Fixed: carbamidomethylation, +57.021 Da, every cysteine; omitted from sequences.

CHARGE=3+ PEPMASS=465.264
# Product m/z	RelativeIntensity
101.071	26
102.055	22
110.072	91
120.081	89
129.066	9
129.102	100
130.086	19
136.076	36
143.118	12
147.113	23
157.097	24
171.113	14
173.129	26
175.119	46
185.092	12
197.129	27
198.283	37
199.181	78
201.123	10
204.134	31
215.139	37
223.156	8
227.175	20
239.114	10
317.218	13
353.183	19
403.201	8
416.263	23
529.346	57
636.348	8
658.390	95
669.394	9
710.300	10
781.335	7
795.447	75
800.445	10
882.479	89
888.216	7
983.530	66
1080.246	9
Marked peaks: 175.119: y1; 416.263: y3; 529.346: y4; 658.390: y5; 795.447: y6; 882.479: y7; 983.530: y8; 227.175: b2; 199.181: a2; 157.097: int SP-CO; 173.129: int LS-CO; 185.092: int SP; 201.123: int LS; 101.071: Q immonium; 102.055: E immonium; 110.072: H immonium
Candidate sequences:
  ILSPTSHELLQR [confident]
Mods: none | Molecular formula: C61H104N18O19 | Monoisotopic mass: 1392.7725 Da | Explained intensity: 58% | Cleavages seen: 8 of 11 | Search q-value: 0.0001 | Order not shown by the fragments: S3-P4, L10-Q11

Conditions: Origin (species): Schistosoma mansoni. Sample conditions: material: esophageal fragment; time: adult, 45 days after mouse infection. Proteins were cut into peptides with trypsin.